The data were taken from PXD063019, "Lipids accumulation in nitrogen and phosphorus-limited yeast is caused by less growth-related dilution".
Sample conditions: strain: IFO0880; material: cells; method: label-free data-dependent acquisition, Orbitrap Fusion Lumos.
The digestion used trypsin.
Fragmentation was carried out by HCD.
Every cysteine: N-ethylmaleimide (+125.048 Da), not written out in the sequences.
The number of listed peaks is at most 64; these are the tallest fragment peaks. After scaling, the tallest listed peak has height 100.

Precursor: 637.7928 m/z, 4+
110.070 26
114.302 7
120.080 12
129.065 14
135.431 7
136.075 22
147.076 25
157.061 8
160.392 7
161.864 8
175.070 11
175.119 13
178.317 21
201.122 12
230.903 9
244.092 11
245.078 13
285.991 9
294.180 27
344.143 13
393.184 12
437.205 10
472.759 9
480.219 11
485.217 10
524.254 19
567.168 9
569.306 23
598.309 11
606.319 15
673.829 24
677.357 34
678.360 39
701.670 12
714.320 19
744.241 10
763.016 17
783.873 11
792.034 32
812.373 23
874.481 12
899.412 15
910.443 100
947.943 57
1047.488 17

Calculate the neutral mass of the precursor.
Result 2547.142 Da; calc: (m/z − 1.00728) × 4.

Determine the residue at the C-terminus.
Arginine (R).

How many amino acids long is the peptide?
25 residues in total.

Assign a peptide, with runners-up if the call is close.
SSSPSHAPSSGGYDALHPVMFSSSR 0.99

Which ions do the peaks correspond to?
{"imm H": 110.070, "imm F": 120.080, "imm Y": 136.075, "a2": 147.076, "b2-H2O": 157.061, "b2": 175.070, "y1": 175.119, "b3-H2O": 244.092, "int PSHA": 393.184, "y9 2+": 524.254, "y12 2+": 673.829, "y20 3+": 701.670, "y6": 714.320, "b23 3+": 763.016, "y14 2+": 783.873, "b24 3+": 792.034, "y15 2+": 812.373, "y17 2+": 899.412, "y8": 910.443, "y18 2+": 947.943, "y9": 1047.488}

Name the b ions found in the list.
b2, b23 and b24.